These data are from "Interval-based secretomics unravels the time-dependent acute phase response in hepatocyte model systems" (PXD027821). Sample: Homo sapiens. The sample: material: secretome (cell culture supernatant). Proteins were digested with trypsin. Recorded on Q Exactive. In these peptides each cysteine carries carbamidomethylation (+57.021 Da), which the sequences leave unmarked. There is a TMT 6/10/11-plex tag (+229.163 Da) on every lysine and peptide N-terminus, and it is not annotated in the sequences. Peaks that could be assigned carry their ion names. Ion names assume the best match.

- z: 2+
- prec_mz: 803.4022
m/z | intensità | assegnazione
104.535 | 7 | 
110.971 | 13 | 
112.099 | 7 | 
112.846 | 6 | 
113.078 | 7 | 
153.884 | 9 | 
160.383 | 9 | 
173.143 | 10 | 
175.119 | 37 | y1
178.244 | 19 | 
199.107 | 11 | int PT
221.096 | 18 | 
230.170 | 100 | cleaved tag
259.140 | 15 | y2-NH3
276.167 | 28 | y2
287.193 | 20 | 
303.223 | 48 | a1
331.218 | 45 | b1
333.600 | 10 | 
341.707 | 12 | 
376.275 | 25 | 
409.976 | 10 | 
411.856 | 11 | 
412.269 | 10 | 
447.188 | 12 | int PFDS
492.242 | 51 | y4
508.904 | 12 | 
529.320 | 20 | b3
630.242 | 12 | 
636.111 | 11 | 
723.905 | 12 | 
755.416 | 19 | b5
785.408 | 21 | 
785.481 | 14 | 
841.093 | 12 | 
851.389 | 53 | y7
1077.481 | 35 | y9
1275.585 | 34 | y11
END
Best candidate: TPTPEPFDSETR (prob. 0.99)
Theoretical neutral mass: 1604.7885 Da | Mass error: +0.8 ppm | Matched intensity: 63% | Cleavages seen: 6 of 11 | Protein: Nuclear receptor-binding protein 2 (NRBP2, Q9NSY0) | Position in protein: 409-420